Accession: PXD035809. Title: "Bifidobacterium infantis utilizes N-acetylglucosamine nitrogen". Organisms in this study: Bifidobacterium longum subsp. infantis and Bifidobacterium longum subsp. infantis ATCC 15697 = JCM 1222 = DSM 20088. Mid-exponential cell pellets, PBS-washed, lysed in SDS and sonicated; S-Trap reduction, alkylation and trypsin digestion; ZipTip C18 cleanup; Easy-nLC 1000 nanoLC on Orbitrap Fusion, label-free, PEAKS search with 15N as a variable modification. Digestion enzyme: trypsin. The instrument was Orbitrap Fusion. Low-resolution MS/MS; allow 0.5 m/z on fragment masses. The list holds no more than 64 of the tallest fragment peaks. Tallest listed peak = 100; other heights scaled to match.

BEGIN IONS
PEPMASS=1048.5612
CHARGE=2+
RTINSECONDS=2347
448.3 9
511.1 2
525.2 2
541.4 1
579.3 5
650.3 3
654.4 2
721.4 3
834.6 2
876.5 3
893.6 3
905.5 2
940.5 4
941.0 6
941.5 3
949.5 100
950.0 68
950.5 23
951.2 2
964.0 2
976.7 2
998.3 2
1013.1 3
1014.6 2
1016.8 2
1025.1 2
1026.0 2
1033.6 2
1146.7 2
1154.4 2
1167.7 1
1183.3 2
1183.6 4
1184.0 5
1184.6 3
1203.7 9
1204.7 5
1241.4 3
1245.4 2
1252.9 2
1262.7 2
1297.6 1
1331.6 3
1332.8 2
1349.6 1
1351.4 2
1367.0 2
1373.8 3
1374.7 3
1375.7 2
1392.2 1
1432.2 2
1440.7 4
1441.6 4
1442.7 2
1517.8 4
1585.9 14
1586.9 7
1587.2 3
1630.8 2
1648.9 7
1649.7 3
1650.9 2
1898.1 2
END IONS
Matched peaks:
448.3 y4
579.3 y5
650.3 y6
721.4 y7
876.5 b9-NH3
893.6 b9
905.5 y9
940.5 y19-H2O(2+)
949.5 y19(2+)
1146.7 y11
1203.7 y12
1204.7 y12 isotope
1262.7 b13
1373.8 y14
1374.7 y14 isotope
1517.8 b16
1585.9 y16
1586.9 y16 isotope
1648.9 b17
1649.7 b17 isotope
Best hit: VVPTNPDGLGLQALAAMPGFK 0.99
Elemental formula: C95H154N24O27S
Theoretical neutral mass: 2095.1136 Da
Error: -2.7 ppm
Matched intensity: 50%
Backbone bonds with an ion: 11 of 20
Organism: Bifidobacterium longum
Observed mass: 2095.108 Da
Residues whose order the peaks leave open: P3-N5, P6-D7, G8-L9, L11-Q12, P18-K21